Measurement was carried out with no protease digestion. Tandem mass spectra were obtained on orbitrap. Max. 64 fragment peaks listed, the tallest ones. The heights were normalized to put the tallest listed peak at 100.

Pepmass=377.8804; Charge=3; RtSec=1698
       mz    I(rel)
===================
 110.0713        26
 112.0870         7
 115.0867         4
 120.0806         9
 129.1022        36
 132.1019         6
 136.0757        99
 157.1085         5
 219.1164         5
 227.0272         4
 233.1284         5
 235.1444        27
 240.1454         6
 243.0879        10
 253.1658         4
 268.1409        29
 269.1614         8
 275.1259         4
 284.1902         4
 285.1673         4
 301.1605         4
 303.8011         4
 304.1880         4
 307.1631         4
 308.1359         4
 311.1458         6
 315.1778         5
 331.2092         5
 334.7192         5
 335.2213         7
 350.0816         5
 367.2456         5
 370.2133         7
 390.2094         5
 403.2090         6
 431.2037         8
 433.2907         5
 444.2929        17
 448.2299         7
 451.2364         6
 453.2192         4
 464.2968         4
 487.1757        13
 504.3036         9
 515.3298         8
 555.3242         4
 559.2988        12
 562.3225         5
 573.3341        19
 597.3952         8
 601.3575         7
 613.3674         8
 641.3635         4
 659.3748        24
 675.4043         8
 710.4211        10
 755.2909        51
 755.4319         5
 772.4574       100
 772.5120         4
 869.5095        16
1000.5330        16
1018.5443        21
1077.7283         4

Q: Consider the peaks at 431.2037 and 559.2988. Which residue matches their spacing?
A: The spacing of 128.0951 matches lysine (K), whose residue mass is 128.0950.

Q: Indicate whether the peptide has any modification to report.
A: Yes. To be listed: cyclisation to pyroglutamate on the N-terminus.

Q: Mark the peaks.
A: 136.0757 is immonium Y, 268.1409 is b2, 573.3341 is y5, 444.2929 is y4, 1000.5330 is b8, 559.2988 is b4, 431.2037 is b3, 112.0870 is immonium R-NH3, 451.2364 is b7 2+, 240.1454 is a2, 132.1019 is y1, 403.2090 is a3, 555.3242 is y5-H2O

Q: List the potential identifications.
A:
1. (-17.03)-QRYKEGRVI: 99%

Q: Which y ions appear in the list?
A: y1, y4 and y5.